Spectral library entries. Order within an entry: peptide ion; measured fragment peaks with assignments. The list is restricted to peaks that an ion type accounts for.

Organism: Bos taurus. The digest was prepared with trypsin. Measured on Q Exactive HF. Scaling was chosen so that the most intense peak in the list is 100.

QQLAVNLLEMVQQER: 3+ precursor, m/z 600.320
175.119 : 100 [y1+]
353.180 : 25 [b3-NH3+]
423.232 : 27 [b4-H2O+]
432.221 : 27 [y3+]
560.279 : 58 [y4+]
636.346 : 40 [b6-H2O+]
654.351 : 46 [b6+]
750.404 : 53 [b7-NH3+]
767.440 : 31 [b7+]
790.385 : 66 [y6+]
919.427 : 86 [y7+]
Match probability: 0.99

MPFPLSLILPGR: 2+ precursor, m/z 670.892
104.053 : 25 [immonium M]
120.081 : 100 [immonium F]
175.119 : 24 [y1+]
201.105 : 19 [a2+]
229.100 : 13 [b2+]
329.192 : 13 [y3+]
358.210 : 12 [FPL internal]
376.168 : 47 [b3+]
442.279 : 20 [y4+]
483.310 : 22 [y9++]
755.477 : 32 [y7+]
965.612 : 86 [y9+]
1112.684 : 23 [y10+]
Match probability: 0.99

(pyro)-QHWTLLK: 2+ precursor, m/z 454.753
84.045 : 9 [a1+]
84.081 : 38 [immonium K-NH3]
86.097 : 100 [immonium L/I]
110.071 : 19 [immonium H]
129.102 : 47 [y1-H2O+]
130.086 : 33 [y1-NH3+]
147.113 : 55 [y1+]
215.138 : 9 [TL internal]
221.103 : 30 [a2+]
249.097 : 64 [b2+]
260.198 : 15 [y2+]
435.175 : 11 [b3+]
474.329 : 12 [y4+]
518.215 : 21 [b4-H2O+]
536.228 : 19 [b4+]
631.291 : 11 [b5-H2O+]
660.412 : 12 [y5+]
Match probability: 0.99